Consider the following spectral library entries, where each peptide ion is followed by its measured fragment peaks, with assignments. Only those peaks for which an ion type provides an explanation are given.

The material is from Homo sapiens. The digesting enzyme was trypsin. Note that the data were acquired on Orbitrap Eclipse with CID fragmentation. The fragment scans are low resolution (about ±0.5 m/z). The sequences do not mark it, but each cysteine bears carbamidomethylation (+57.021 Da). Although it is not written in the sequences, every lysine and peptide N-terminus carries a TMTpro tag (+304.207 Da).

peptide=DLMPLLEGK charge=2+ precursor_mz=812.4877
420.24   36 (b1+)
451.34   38 (y1+)
508.41   29 (y2+)
533.34   30 (b2+)
637.42   28 (y3+)
664.37   91 (b3+)
750.51   20 (y4+)
960.65   100 (y6+)
961.58   72 (y6+ isotope)
1091.67   24 (y7+)
1092.63   18 (y7+ isotope)
1204.74   20 (y8+)
1205.77   17 (y8+ isotope)
Chance of being right: 99%

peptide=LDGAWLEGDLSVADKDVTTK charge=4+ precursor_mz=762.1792
451.33   42 (y1+)
552.44   54 (y2+)
653.41   100 (y3+)
654.45   24 (y3+ isotope)
687.80   27 (b10++)
731.51   34 (b11++)
743.62   50 (y8++)
772.12   60 (b12-H2O++)
816.69   60 (b13++)
836.69   23 (y10++)
847.51   20 (b5+)
867.59   18 (y5+)
960.62   15 (b6+)
Chance of being right: 99%

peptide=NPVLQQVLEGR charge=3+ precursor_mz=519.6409
361.16   32 (y3+)
415.11   19 (y7++)
419.35   28 (b1+)
429.04   33 (b5++)
471.95   21 (y8++)
474.28   53 (y4+)
483.98   16 (b6-H2O++)
492.78   50 (b6++)
542.31   100 (b7++)
573.36   32 (y5+)
598.83   47 (b8++)
615.38   35 (b3+)
663.27   25 (b9++)
701.34   23 (y6+)
728.52   20 (b4+)
829.47   18 (y7+)
942.60   16 (y8+)
Chance of being right: 99%

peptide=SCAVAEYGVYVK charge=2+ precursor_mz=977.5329
451.32   63 (y1+)
694.47   93 (a4+)
713.50   72 (y3+)
722.46   69 (b4+)
793.48   70 (b5+)
795.61   48 (y4-NH3+)
869.58   55 (y5+)
1032.80   100 (y6+)
1085.49   74 (b7+)
1161.59   57 (y7+)
1232.70   70 (y8+)
1241.66   93 (b9+)
1404.71   56 (b10+)
1503.76   83 (b11+)
Chance of being right: 99%